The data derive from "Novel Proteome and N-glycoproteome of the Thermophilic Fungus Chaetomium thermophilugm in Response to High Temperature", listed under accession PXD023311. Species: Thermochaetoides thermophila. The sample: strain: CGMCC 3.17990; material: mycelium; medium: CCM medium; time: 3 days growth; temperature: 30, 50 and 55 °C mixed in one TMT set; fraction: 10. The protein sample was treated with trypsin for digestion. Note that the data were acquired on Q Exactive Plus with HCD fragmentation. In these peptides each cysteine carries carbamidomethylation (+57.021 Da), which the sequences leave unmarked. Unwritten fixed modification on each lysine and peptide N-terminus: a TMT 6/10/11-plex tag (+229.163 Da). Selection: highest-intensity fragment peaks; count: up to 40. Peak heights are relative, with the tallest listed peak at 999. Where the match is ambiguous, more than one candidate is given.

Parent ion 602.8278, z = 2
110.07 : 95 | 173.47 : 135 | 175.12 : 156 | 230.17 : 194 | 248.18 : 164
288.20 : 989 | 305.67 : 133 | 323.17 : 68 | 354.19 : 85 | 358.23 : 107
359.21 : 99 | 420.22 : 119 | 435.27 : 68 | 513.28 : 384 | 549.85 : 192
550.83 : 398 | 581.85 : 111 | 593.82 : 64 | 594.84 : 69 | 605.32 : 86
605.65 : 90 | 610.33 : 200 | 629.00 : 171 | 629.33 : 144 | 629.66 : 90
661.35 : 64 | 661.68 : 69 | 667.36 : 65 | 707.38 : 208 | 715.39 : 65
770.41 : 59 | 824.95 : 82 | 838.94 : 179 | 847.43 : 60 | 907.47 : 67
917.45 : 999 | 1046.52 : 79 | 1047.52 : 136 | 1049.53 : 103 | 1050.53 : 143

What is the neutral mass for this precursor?
1203.641 Da = 2 × (m/z − 1.00728).

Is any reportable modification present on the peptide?
Modifications to report: none.

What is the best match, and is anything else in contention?
1. QSNGVSDIR, 95%

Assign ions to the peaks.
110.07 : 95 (?) | 173.47 : 135 (?) | 175.12 : 156 (y_1) | 230.17 : 194 (tag ion) | 248.18 : 164 (?)
288.20 : 989 (y_2) | 305.67 : 133 (?) | 323.17 : 68 (?) | 354.19 : 85 (?) | 358.23 : 107 (b_1)
359.21 : 99 (?) | 420.22 : 119 (?) | 435.27 : 68 (?) | 513.28 : 384 (?) | 549.85 : 192 (?)
550.83 : 398 (?) | 581.85 : 111 (?) | 593.82 : 64 (precursor-H2O^2) | 594.84 : 69 (?) | 605.32 : 86 (?)
605.65 : 90 (?) | 610.33 : 200 (?) | 629.00 : 171 (?) | 629.33 : 144 (y_6-NH3) | 629.66 : 90 (?)
661.35 : 64 (?) | 661.68 : 69 (?) | 667.36 : 65 (?) | 707.38 : 208 (?) | 715.39 : 65 (b_5)
770.41 : 59 (?) | 824.95 : 82 (?) | 838.94 : 179 (?) | 847.43 : 60 (y_8) | 907.47 : 67 (?)
917.45 : 999 (b_7) | 1046.52 : 79 (?) | 1047.52 : 136 (?) | 1049.53 : 103 (?) | 1050.53 : 143 (?)

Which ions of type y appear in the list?
y1, y2 and y8.